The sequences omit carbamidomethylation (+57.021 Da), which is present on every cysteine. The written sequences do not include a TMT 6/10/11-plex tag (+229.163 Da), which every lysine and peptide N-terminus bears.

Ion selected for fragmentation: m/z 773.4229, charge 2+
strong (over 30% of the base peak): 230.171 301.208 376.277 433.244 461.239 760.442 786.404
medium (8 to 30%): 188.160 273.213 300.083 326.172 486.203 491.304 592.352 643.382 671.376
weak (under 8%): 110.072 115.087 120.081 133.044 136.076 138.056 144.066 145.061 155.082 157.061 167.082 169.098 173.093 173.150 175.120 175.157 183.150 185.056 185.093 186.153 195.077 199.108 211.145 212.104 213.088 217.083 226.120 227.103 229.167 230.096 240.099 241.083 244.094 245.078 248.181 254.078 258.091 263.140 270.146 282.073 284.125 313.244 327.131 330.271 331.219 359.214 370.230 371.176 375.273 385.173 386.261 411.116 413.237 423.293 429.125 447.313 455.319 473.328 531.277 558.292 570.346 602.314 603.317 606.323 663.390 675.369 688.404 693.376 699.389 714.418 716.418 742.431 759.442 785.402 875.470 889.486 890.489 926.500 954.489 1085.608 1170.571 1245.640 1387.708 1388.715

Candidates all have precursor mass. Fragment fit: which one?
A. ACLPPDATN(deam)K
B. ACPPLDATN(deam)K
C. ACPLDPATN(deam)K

C. Matched b and y fragment ions: 12 for A, 11 for B and 15 for C.

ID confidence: firm
Peaks accounted for: 376.277 (y1), 491.304 (y2), 592.352 (y3), 663.390 (y4), 760.442 (y5), 875.470 (y6), 1085.608 (y8), 1245.640 (y9), 301.208 (b1), 461.239 (b2), 558.292 (b3), 671.376 (b4), 786.404 (b5), 954.489 (b7), 1170.571 (b9), 742.431 (y5-H2O), 273.213 (a1), 433.244 (a2), 643.382 (a4), 926.500 (a7), 155.082 (AT-H2O internal), 169.098 (PA internal), 173.093 (AT internal), 183.150 (PL-CO internal), 185.093 (DP-CO internal), 211.145 (PL internal), 213.088 (DP internal), 217.083 (TN(deam) internal), 230.096 (CP-CO internal), 258.091 (CP internal), 270.146 (PAT internal), 284.125 (DPA internal), 326.172 (PLD internal), 371.176 (CPL internal), 385.173 (DPAT internal), 486.203 (CPLD internal), 133.044 (imm. C(cam)), 230.171 (whole tag)